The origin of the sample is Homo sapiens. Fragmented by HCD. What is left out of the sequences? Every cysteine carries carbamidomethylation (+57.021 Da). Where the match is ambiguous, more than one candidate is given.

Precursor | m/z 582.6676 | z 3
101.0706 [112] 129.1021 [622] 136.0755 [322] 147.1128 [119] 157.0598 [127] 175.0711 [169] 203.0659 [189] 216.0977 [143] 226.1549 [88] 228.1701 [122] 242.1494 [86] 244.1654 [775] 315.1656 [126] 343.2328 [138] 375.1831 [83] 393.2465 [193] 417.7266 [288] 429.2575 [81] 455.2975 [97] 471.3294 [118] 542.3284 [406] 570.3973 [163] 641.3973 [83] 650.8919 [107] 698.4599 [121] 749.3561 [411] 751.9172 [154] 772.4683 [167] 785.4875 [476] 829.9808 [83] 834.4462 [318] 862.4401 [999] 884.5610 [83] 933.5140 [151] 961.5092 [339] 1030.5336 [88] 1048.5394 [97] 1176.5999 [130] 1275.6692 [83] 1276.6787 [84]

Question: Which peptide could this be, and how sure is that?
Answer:
1. SDYIRGGIVSQVKVPK (99%)

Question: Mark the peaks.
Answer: 101.0706 Q immonium, 129.1021 y1-18, 136.0755 Y immonium, 147.1128 y1, 175.0711 a2, 203.0659 b2, 216.0977 SQ internal, 226.1549 y2-18, 228.1701 VK internal, 244.1654 y2, 315.1656 VSQ internal, 343.2328 y3, 375.1831 b7^2, 393.2465 y7^2, 455.2975 QVKV internal, 471.3294 y4, 570.3973 y5, 698.4599 y6, 749.3561 b7, 751.9172 b14^2, 772.4683 y14^2, 785.4875 y7, 829.9808 y15^2, 834.4462 a8, 862.4401 b8, 884.5610 y8, 933.5140 a9, 961.5092 b9, 1030.5336 b10-18, 1048.5394 b10, 1176.5999 b11, 1275.6692 b12, 1276.6787 b12 13C

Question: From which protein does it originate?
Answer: Ubiquitin-like modifier-activating enzyme 1 (UBA1, P22314), residues 284 to 299.